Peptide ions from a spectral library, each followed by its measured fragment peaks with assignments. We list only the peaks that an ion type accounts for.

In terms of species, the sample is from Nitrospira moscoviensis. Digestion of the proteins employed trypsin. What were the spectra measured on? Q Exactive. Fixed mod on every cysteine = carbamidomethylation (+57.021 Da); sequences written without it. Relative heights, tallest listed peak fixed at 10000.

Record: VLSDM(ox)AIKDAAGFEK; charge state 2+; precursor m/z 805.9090
120.081 | 2491 (imm(F))
129.103 | 3196 (y_1-H2O)
130.087 | 1876 (y_1-NH3)
147.113 | 2272 (y_1)
185.165 | 10000 (a_2)
213.160 | 3955 (b_2)
258.145 | 2152 (y_2-H2O)
276.158 | 1411 (y_2)
421.141 | 831 (internal-SDM(ox)A)
423.226 | 766 (y_3)
480.246 | 1532 (y_4)
551.285 | 1122 (y_5)
590.293 | 725 (y_11-NH3++)
622.319 | 1511 (y_6)
633.294 | 745 (b_6)
667.836 | 590 (y_13-CH4SO++)
699.832 | 660 (y_13++)
737.347 | 1785 (y_7)
773.916 | 788 (precursor-CH4SO++)
865.449 | 1985 (y_8)
978.526 | 894 (y_9)
1049.565 | 783 (y_10)
1334.657 | 911 (y_13-CH4SO)
ID confidence: 99%